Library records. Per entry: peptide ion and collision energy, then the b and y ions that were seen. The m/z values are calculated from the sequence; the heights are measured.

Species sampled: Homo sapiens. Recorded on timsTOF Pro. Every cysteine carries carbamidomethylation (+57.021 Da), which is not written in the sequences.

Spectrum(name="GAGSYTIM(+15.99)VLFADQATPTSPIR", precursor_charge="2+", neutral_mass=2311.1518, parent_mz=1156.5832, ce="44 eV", peakList={385.256: (37, "y3"), 650.314: (27, "b7"), 670.388: (100, "y6"), 771.436: (34, "y7"), 842.473: (30, "y8"), 896.418: (31, "b9"), 970.532: (60, "y9"), 1009.502: (48, "b10"), 1085.559: (9, "y10"), 1156.571: (64, "b11"), 1156.596: (32, "y11"), 1227.608: (16, "b12"), 1303.664: (23, "y12"), 1416.748: (36, "y13")})

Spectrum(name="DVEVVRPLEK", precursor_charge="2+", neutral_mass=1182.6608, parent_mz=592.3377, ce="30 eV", peakList={215.103: (44, "b2"), 276.155: (22, "y2"), 344.145: (37, "b3"), 443.214: (32, "b4"), 486.292: (64, "y4"), 642.393: (100, "y5"), 698.383: (34, "b6"), 741.462: (65, "y6"), 840.530: (47, "y7"), 908.520: (34, "b8"), 969.573: (98, "y8"), 1037.563: (8, "b9")})

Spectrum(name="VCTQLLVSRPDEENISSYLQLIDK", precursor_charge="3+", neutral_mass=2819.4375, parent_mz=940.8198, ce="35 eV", peakList={260.106: (77, "b2"), 361.154: (88, "b3"), 488.308: (32, "y4"), 489.213: (97, "b4"), 529.295: (44, "b9(2+)"), 533.793: (100, "y9(2+)"), 602.297: (53, "b5"), 616.366: (46, "y5"), 647.356: (52, "y11(2+)"), 715.381: (36, "b6"), 729.451: (24, "y6"), 764.377: (36, "b13(2+)"), 814.449: (68, "b7"), 821.399: (46, "b14(2+)"), 877.941: (85, "b15(2+)"), 882.439: (67, "y15(2+)"), 892.514: (34, "y7"), 901.481: (65, "b8"), 921.457: (56, "b16(2+)"), 960.489: (58, "y16(2+)"), 979.546: (43, "y8"), 1004.005: (44, "y17(2+)"), 1053.539: (52, "y18(2+)"), 1057.582: (75, "b9"), 1066.578: (46, "y9"), 1110.081: (37, "y19(2+)"), 1166.623: (70, "y20(2+)"), 1179.662: (55, "y10"), 1230.653: (58, "y21(2+)"), 1281.177: (99, "y22(2+)")})

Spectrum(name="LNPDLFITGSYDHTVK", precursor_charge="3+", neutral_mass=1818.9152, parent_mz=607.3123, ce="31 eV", peakList={228.134: (62, "b2"), 347.229: (55, "y3"), 484.288: (36, "y4"), 504.243: (14, "y9(2+)"), 553.298: (85, "b5"), 560.785: (60, "y10(2+)"), 599.315: (41, "y5"), 634.320: (40, "y11(2+)"), 690.862: (72, "y12(2+)"), 700.366: (38, "b6"), 748.375: (95, "y13(2+)"), 762.378: (47, "y6"), 787.878: (91, "b14(2+)"), 796.901: (95, "y14(2+)"), 849.410: (25, "y7"), 853.923: (40, "y15(2+)"), 906.432: (100, "y8"), 914.498: (25, "b8"), 1007.479: (69, "y9"), 1120.563: (28, "y10"), 1267.632: (13, "y11"), 1380.716: (13, "y12")})

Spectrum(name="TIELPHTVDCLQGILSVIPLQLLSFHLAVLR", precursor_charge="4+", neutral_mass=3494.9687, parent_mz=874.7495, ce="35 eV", peakList={457.266: (72, "b4"), 583.779: (68, "b10(2+)"), 704.350: (64, "b12(2+)"), 753.961: (100, "y13(2+)"), 789.403: (33, "b14(2+)"), 845.945: (67, "b15(2+)"), 860.038: (57, "y15(2+)"), 903.554: (72, "y16(2+)"), 942.552: (31, "y8"), 1045.148: (58, "y19(2+)")})

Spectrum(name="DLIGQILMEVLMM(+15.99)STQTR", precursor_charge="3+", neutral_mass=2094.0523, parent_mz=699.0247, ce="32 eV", peakList={505.273: (48, "y4"), 592.305: (100, "y5"), 739.340: (74, "y6"), 870.381: (50, "y7"), 877.436: (51, "y15(2+)"), 884.491: (15, "b8"), 983.465: (46, "y8"), 1112.602: (40, "b10")})